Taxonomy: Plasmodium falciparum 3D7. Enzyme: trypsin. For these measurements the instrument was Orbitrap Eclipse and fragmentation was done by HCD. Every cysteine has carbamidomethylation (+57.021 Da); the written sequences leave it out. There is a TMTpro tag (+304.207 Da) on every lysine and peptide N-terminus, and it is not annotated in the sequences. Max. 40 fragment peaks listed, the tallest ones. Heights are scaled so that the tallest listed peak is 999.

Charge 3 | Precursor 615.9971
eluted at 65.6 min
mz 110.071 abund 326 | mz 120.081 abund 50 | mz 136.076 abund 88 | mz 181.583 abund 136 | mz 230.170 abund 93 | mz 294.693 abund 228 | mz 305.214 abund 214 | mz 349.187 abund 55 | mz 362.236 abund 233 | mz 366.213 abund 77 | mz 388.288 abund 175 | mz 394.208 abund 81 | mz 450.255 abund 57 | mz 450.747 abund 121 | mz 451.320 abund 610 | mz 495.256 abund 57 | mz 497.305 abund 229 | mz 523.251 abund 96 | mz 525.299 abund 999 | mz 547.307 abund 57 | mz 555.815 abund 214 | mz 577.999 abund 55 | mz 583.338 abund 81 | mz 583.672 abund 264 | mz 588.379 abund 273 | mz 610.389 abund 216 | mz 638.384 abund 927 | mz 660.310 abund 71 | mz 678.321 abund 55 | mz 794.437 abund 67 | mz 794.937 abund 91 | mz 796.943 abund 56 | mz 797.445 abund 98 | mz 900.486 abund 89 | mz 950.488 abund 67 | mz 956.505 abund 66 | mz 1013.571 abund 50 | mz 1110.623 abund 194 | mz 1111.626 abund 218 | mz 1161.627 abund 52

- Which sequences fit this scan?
  GYIPLS[+79.9663]NEHK
Chance of being right: 99%

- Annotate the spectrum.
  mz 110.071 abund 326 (H immonium) | mz 120.081 abund 50 (unknown) | mz 136.076 abund 88 (Y immonium) | mz 181.583 abund 136 (unknown) | mz 230.170 abund 93 (unknown) | mz 294.693 abund 228 (y2++) | mz 305.214 abund 214 (cleaved tag) | mz 349.187 abund 55 (unknown) | mz 362.236 abund 233 (b1) | mz 366.213 abund 77 (unknown) | mz 388.288 abund 175 (unknown) | mz 394.208 abund 81 (unknown) | mz 450.255 abund 57 (unknown) | mz 450.747 abund 121 (y5-H3PO4++) | mz 451.320 abund 610 (y1) | mz 495.256 abund 57 (unknown) | mz 497.305 abund 229 (a2) | mz 523.251 abund 96 (unknown) | mz 525.299 abund 999 (b2) | mz 547.307 abund 57 (unknown) | mz 555.815 abund 214 (y7-H3PO4++) | mz 577.999 abund 55 (unknown) | mz 583.338 abund 81 (p-H3PO4+++) | mz 583.672 abund 264 (unknown) | mz 588.379 abund 273 (y2) | mz 610.389 abund 216 (a3) | mz 638.384 abund 927 (b3) | mz 660.310 abund 71 (unknown) | mz 678.321 abund 55 (unknown) | mz 794.437 abund 67 (unknown) | mz 794.937 abund 91 (unknown) | mz 796.943 abund 56 (unknown) | mz 797.445 abund 98 (unknown) | mz 900.486 abund 89 (y5-H3PO4) | mz 950.488 abund 67 (unknown) | mz 956.505 abund 66 (unknown) | mz 1013.571 abund 50 (y6-H3PO4) | mz 1110.623 abund 194 (y7-H3PO4) | mz 1111.626 abund 218 (y7-H3PO4 13C) | mz 1161.627 abund 52 (unknown)